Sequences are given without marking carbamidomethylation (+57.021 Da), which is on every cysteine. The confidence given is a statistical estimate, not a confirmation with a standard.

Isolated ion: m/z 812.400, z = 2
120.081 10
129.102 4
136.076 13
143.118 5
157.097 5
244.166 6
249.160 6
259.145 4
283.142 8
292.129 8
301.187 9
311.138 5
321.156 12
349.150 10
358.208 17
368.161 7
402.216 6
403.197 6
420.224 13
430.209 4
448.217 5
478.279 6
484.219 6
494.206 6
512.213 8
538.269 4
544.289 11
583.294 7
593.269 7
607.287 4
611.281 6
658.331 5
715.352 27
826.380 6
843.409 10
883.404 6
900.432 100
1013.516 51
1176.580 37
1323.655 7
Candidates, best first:
- VGSGFYIGQGNWGGPK, probability 99%
Chemical formula: C75H106N20O21
Calculated mass: 1622.7841 Da
Matched intensity: 83%
Backbone bonds with an ion: 12 of 15
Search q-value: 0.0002
Measured neutral mass: 1622.785 Da
Ion assignments:
120.081 10 imm. F
129.102 4 a2
136.076 13 imm. Y
143.118 5 ?
157.097 5 b2
244.166 6 y2
249.160 6 ?
259.145 4 ?
283.142 8 b4-H2O
292.129 8 internal SGF
301.187 9 y3
311.138 5 internal FY
321.156 12 ?
349.150 10 internal GSGF
358.208 17 y4
368.161 7 internal GFY
402.216 6 ?
403.197 6 ?
420.224 13 a5
430.209 4 b5-H2O
448.217 5 b5
478.279 6 ?
484.219 6 ?
494.206 6 ?
512.213 8 ?
538.269 4 ?
544.289 11 y5
583.294 7 ?
593.269 7 b6-H2O
607.287 4 ?
611.281 6 b6
658.331 5 y6
715.352 27 y7
826.380 6 y8-NH3
843.409 10 y8
883.404 6 y9-NH3
900.432 100 y9
1013.516 51 y10
1176.580 37 y11
1323.655 7 y12

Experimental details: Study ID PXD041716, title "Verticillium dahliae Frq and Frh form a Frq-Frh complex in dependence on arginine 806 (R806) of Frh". Organism: Verticillium dahliae JR2. Mycelia grown 2 days in simulated xylem medium in light; GFP-trap pull-down; chloroform-methanol extraction; trypsin digestion with RapiGest; StageTip cleanup; LC-MS/MS on Q Exactive HF (HCD); MaxQuant/Perseus label-free analysis. The sample: strain: JR2; material: mycelium; medium: simulated xylem medium; time: 2 days; extract: GFP pull-down eluate. Digested with trypsin. Data acquired on Q Exactive HF. Where isotope peaks gave a fragment's charge, it was converted to its singly charged m/z.